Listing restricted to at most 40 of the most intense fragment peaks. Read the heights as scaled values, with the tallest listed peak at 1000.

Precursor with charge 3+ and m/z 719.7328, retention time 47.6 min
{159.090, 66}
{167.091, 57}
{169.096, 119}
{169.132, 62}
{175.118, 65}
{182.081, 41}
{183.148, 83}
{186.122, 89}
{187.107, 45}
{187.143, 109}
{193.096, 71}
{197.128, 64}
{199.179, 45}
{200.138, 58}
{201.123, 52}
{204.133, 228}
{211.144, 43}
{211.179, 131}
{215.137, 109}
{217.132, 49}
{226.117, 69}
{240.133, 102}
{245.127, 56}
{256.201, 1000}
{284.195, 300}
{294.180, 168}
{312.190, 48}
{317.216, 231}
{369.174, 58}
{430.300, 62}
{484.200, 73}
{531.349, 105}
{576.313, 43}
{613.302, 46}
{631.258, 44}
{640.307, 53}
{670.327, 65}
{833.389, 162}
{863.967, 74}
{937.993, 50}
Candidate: [Carbamidomethyl]-IIFPAAEDKDQDLITIIGK
Confidence: less likely
Observed mass: 2156.177 Da
Peak identities: 169.096 int. PA; 186.122 y2-H2O; 187.107 y2-NH3; 187.143 int. IT-CO; 197.128 int. IT-H2O; 204.133 y2; 215.137 int. IT; 217.132 int. FP-CO; 240.133 int. PAA; 245.127 int. FP; 256.201 a2; 284.195 b2; 317.216 y3; 369.174 int. PAAE; 430.300 y4; 484.200 int. PAAED; 531.349 y5; 576.313 y16^3; 863.967 y16^2

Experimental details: The protease here was trypsin. Fragmentation used: HCD.